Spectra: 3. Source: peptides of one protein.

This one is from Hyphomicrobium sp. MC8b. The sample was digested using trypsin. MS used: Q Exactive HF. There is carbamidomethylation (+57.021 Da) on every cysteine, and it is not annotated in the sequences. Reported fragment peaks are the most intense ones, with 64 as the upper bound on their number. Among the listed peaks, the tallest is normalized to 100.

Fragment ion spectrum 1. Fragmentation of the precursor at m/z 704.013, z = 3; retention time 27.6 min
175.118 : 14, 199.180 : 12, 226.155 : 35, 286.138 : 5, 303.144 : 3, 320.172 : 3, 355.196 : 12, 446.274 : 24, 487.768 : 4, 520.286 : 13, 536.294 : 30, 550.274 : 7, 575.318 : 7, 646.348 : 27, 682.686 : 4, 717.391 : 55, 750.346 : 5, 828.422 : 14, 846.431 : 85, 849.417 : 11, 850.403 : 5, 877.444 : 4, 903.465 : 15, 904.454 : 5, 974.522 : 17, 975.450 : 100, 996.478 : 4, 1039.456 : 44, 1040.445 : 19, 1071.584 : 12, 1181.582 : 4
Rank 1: YREVM[Oxidation]GATDPKEAAEGTIR 99%
Assigned peaks:
- 175.118: y1
- 226.155: internal-PK
- 303.144: b2-NH3
- 320.172: b2
- 355.196: internal-PKE
- 446.274: y4
- 487.768: y9^2
- 536.294: y10^2
- 575.318: y5
- 646.348: y6
- 682.686: prec-CH4SO^3
- 717.391: y7
- 828.422: y8-H2O
- 846.431: y8
- 974.522: y9
- 975.450: b9-CH4SO
- 1039.456: b9
- 1071.584: y10

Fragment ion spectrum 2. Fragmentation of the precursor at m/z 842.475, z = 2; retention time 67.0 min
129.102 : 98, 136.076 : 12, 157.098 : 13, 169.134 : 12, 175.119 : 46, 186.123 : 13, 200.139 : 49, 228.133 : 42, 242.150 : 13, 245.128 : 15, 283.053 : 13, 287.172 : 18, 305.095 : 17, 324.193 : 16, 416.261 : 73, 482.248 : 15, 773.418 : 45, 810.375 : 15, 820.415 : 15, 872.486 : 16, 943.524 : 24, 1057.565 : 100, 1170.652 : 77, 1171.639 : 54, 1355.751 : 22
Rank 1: NLTGKINAVIEDAGLR 99%
Assigned peaks:
- 175.119: y1
- 186.123: internal-GK
- 200.139: a2
- 228.133: b2
- 242.150: internal-AGL
- 287.172: internal-TGK
- 416.261: y4
- 773.418: y7
- 872.486: y8
- 943.524: y9
- 1057.565: y10
- 1170.652: y11
- 1355.751: y13

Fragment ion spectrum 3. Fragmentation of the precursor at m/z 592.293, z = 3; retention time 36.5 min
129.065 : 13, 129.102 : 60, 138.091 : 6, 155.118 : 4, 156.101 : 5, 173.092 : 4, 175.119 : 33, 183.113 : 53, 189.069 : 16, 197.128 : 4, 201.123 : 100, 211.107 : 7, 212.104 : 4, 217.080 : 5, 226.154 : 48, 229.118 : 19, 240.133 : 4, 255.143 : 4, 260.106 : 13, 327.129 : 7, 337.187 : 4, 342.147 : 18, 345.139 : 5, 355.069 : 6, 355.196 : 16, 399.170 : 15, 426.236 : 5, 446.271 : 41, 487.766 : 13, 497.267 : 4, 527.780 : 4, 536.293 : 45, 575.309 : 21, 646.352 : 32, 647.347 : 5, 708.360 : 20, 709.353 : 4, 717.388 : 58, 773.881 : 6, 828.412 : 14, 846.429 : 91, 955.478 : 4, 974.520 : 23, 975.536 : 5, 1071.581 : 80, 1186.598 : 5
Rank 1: EVMGATDPKEAAEGTIR 99%
Assigned peaks:
- 129.065: internal-GA
- 173.092: internal-AT
- 175.119: y1
- 189.069: internal-MG
- 201.123: a2
- 211.107: b2-H2O
- 217.080: internal-TD
- 226.154: internal-PK
- 229.118: b2
- 260.106: internal-MGA
- 337.187: internal-PKE-H2O
- 342.147: b3-H2O
- 345.139: internal-GATD
- 355.196: internal-PKE
- 399.170: b4-H2O
- 426.236: internal-PKEA
- 446.271: y4
- 487.766: y9^2
- 527.780: y10-NH3^2
- 536.293: y10^2
- 575.309: y5
- 646.352: y6
- 708.360: y14^2
- 717.388: y7
- 773.881: y15^2
- 828.412: y8-H2O
- 846.429: y8
- 974.520: y9
- 1071.581: y10
- 1186.598: y11

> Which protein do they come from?
Nucleoside diphosphate kinase (ndk, A0A1I7NQA4, Hyphomicrobium facile).

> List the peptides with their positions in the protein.
NLTGKINAVIEDAGLR (18-33), YREVMGATDPKEAAEGTIR (86-104), EVMGATDPKEAAEGTIR (88-104).

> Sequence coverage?
25% of the sequence (35 out of 140 residues).